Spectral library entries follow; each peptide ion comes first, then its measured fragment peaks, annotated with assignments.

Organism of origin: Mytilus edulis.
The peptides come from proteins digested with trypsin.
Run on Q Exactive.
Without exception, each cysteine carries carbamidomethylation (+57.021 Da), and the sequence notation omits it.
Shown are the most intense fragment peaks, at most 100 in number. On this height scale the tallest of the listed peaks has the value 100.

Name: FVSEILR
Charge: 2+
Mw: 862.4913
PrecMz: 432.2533
mz_array: [60.045, 69.070, 70.066, 72.081, 84.045, 84.081, 86.097, 87.055, 88.039, 89.060, 98.984, 104.053, 110.064, 110.071, 112.087, 115.087, 120.081, 127.086, 128.107, 129.102, 130.086, 133.042, 133.085, 136.075, 143.118, 144.080, 147.113, 156.076, 158.092, 159.092, 170.117, 173.128, 175.119, 187.107, 189.087, 199.180, 200.139, 201.123, 204.133, 215.137, 217.081, 219.128, 219.149, 235.109, 244.165, 247.144, 248.160, 249.159, 255.144, 263.058, 271.176, 272.172, 288.202, 298.175, 301.128, 330.165, 341.716, 384.260, 396.200, 401.238, 401.286, 414.215, 440.263, 530.328, 585.369, 599.345, 600.302, 607.308, 617.360, 682.422, 699.355, 716.427, 720.394]
intensity_array: [2, 1, 17, 36, 3, 14, 59, 4, 3, 1, 6, 1, 1, 24, 1, 7, 100, 3, 1, 12, 4, 4, 3, 17, 6, 2, 8, 1, 3, 2, 8, 19, 17, 3, 1, 4, 1, 4, 2, 1, 5, 1, 43, 1, 3, 5, 2, 3, 3, 3, 6, 2, 1, 1, 3, 3, 1, 3, 3, 3, 8, 4, 1, 4, 3, 2, 1, 4, 60, 18, 1, 9, 1]
label: ["imm S", null, null, "imm V", "imm E-H2O", null, "imm L/I", null, null, null, null, null, null, null, "imm R-NH3", null, "imm F", null, null, null, null, null, null, null, null, null, null, null, "y1-NH3+", null, null, null, "y1+", "internal VS", "internal SE-CO", null, null, null, null, null, "internal SE", null, "a2+", null, null, "b2+", null, null, null, null, "y2-NH3+", null, "y2+", null, null, "internal SEI", null, "y3-NH3+", null, null, "y3+", null, null, "y4+", null, "y5-H2O+", null, null, "y5+", null, null, "y6+", null]
Confidence in the match: very high

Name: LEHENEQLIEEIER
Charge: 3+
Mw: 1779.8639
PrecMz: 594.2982
mz_array: [129.066, 129.102, 130.064, 130.086, 132.080, 136.075, 147.112, 157.133, 158.091, 159.091, 170.059, 175.118, 185.128, 187.086, 187.143, 197.128, 199.180, 201.122, 214.117, 215.138, 225.123, 226.118, 234.122, 237.122, 241.081, 243.133, 255.144, 259.091, 265.116, 267.108, 269.123, 285.155, 287.133, 288.168, 288.199, 304.159, 316.163, 333.190, 339.168, 362.665, 372.170, 376.665, 380.191, 385.175, 388.163, 404.228, 417.244, 440.691, 501.241, 509.231, 516.293, 518.271, 528.279, 531.278, 546.288, 599.277, 615.363, 617.338, 623.270, 630.318, 657.321, 675.330, 692.305, 711.853, 716.405, 724.331, 728.325, 748.351, 752.318, 761.359, 768.874, 769.357, 769.875, 788.412, 806.367, 821.342, 863.354, 875.388, 880.378, 888.420, 901.502, 902.494, 903.446, 916.414, 920.402, 921.431, 948.471, 949.462, 993.456, 1002.510, 1017.463, 1019.472, 1031.507, 1045.462, 1133.521, 1144.517, 1176.555, 1177.559, 1204.559, 1205.556]
intensity_array: [19, 24, 8, 13, 8, 29, 20, 10, 6, 34, 4, 28, 16, 4, 4, 42, 4, 7, 6, 36, 8, 7, 4, 10, 7, 10, 6, 7, 7, 7, 4, 11, 4, 7, 5, 8, 4, 21, 11, 4, 9, 8, 11, 4, 9, 8, 18, 4, 7, 8, 41, 17, 8, 4, 34, 7, 16, 21, 11, 4, 14, 100, 4, 6, 10, 6, 6, 15, 28, 10, 11, 21, 14, 64, 4, 9, 9, 6, 40, 8, 17, 8, 27, 11, 12, 8, 12, 7, 21, 16, 11, 9, 6, 23, 7, 7, 7, 7, 6, 10]
label: [null, null, null, null, null, null, null, null, "y1-NH3+", null, null, "y1+", null, null, null, null, null, null, null, "a2+", "b2-H2O+", null, null, null, null, "b2+", null, null, null, null, null, null, "y2-NH3+", null, null, "y2+", null, null, null, null, null, "b6++", "b3+", null, null, null, "y3+", "b7++", null, "b4+", null, null, "y4-H2O+", null, "y4+", null, null, null, "b5+", null, "y5-H2O+", "y5+", null, null, null, null, null, null, "b6+", "y12-NH3++", null, null, "y12++", "y6+", null, null, "b7-NH3+", null, "b7+", null, "y7+", null, null, null, null, null, null, null, "b8+", null, null, null, null, null, null, null, null, null, null, null]
Confidence in the match: very high

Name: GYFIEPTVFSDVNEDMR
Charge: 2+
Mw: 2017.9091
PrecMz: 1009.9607
mz_array: [173.128, 175.118, 183.113, 187.146, 193.097, 199.107, 201.121, 215.137, 221.091, 230.113, 233.163, 244.128, 250.462, 261.158, 283.143, 298.176, 306.159, 323.138, 350.133, 359.158, 368.162, 421.178, 522.220, 610.293, 763.340, 844.412, 965.403, 1104.496, 1112.466, 1168.535, 1212.538, 1409.636, 1410.640, 1411.618, 1470.286, 1538.673, 1539.684]
intensity_array: [3, 10, 4, 4, 10, 4, 4, 5, 20, 5, 9, 6, 4, 8, 4, 4, 35, 7, 5, 8, 34, 6, 8, 6, 19, 6, 18, 6, 28, 8, 9, 81, 100, 44, 7, 21, 23]
label: [null, "y1+", null, null, "a2+", "internal PT", null, null, "b2+", null, "internal FI-CO", null, null, "internal FI", null, "internal PTV", "y2+", null, "internal FSD", null, "b3+", null, null, "b5+", "y6+", null, "y8+", null, "y9+", null, null, "y12+", "y12+ 13C", null, null, "y13+", "y13+ 13C"]
Confidence in the match: very high

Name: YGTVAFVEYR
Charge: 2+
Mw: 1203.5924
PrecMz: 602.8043
mz_array: [84.045, 84.081, 86.097, 87.055, 88.040, 91.054, 101.071, 102.055, 110.071, 112.086, 116.070, 119.049, 120.080, 129.102, 130.086, 136.075, 141.065, 143.117, 147.112, 155.118, 158.092, 159.076, 159.091, 169.060, 169.096, 170.060, 171.112, 173.128, 175.119, 183.112, 186.122, 191.117, 193.097, 199.071, 199.107, 199.180, 200.139, 201.123, 204.133, 211.143, 212.138, 215.137, 219.112, 221.091, 227.101, 227.175, 229.117, 233.164, 234.143, 240.133, 247.144, 249.123, 254.150, 261.158, 272.159, 276.134, 277.116, 283.103, 294.143, 304.128, 318.180, 321.155, 322.137, 329.181, 335.191, 338.181, 375.202, 376.190, 381.102, 398.127, 423.211, 432.183, 446.237, 450.197, 467.225, 487.323, 502.334, 504.746, 545.306, 546.303, 566.292, 600.379, 673.272, 692.367, 708.356, 713.359, 727.462, 755.450, 784.396, 805.447, 856.466, 857.458, 862.471, 883.468, 887.422, 984.519, 1023.517, 1041.537, 1042.554, 1047.494]
intensity_array: [18, 25, 73, 8, 2, 9, 5, 11, 22, 2, 3, 3, 40, 33, 23, 81, 2, 6, 18, 15, 9, 11, 5, 3, 2, 2, 6, 21, 23, 9, 2, 7, 9, 2, 3, 5, 8, 13, 6, 5, 9, 2, 10, 23, 3, 2, 6, 11, 3, 8, 2, 2, 3, 3, 2, 7, 2, 6, 2, 25, 8, 9, 18, 2, 3, 30, 13, 2, 2, 2, 8, 2, 5, 2, 9, 2, 6, 2, 10, 2, 16, 3, 2, 12, 5, 50, 2, 5, 100, 2, 2, 3, 8, 23, 6, 9, 5, 24, 11, 2]
label: ["imm E-H2O", null, null, null, null, null, null, "imm E", null, "imm R-NH3", null, null, "imm F", null, null, "imm Y", "internal GT-H2O", "internal VA-CO", null, null, "y1-NH3+", "internal GT", null, null, null, null, "internal VA", "internal TV-CO", "y1+", "internal TV-H2O", null, "internal AF-CO", "a2+", null, null, null, null, "internal TV", null, null, null, null, "internal AF", "b2+", null, null, "internal VE", null, null, null, "internal FV", null, "internal TVA-H2O", null, "internal TVA", null, null, null, "a3+", "b3-H2O+", "internal VAF", "y2-NH3+", "b3+", "internal GTVA", null, "y2+", null, null, null, null, null, null, null, "y3-NH3+", "y3+", null, null, null, null, null, "y4+", null, null, null, null, "y5+", null, null, "y6+", null, null, null, null, "y7+", null, "y8+", "y9-H2O+", "y9+", null, null]
Confidence in the match: very high